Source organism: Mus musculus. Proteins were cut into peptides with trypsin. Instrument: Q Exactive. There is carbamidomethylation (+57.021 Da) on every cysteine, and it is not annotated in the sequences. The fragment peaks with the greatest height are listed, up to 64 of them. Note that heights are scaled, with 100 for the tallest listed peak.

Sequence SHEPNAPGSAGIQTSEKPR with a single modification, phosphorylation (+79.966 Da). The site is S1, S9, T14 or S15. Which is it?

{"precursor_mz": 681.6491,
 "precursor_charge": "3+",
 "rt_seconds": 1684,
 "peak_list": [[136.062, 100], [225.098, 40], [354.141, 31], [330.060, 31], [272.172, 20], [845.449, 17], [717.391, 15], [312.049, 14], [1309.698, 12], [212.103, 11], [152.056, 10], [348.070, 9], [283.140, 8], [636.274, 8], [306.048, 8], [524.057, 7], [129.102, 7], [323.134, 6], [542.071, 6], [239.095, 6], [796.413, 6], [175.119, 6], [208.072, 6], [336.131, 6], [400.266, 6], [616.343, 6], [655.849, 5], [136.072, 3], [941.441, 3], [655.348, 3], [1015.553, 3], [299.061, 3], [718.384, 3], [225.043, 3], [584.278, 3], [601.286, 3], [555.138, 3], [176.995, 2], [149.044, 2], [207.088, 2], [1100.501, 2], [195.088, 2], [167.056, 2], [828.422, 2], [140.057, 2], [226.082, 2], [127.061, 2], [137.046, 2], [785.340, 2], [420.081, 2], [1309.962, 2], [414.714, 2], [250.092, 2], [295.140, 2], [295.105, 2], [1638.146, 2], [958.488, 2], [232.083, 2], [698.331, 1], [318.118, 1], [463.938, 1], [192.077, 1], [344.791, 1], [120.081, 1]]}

Assigned site S9: SHEPNAPGS[Phospho]AGIQTSEKPR. A fit to y6 at 717.391, y7 at 845.449 and y9 at 1015.553 is obtained with S9 and not with T14. The site that agrees with y5 at 616.343, y6 at 717.391 and y7 at 845.449 is S9 and not S15. A fit to b2 at 225.098, b3 at 354.141 and b6 at 636.274 is obtained with S9 and not with S1.

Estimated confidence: almost certain, 99%
Annotation: 175.12 -> y1; 207.09 -> b2-H2O; 225.10 -> b2; 272.17 -> y2; 283.14 -> int(PNA); 336.13 -> b3-H2O; 354.14 -> b3; 400.27 -> y3; 414.71 -> y7-NH3++; 616.34 -> y5; 636.27 -> b6; 655.35 -> y13-H3PO4++; 717.39 -> y6; 796.41 -> y16-H3PO4++; 828.42 -> y7-NH3; 845.45 -> y7; 1015.55 -> y9; 1309.70 -> y13-H3PO4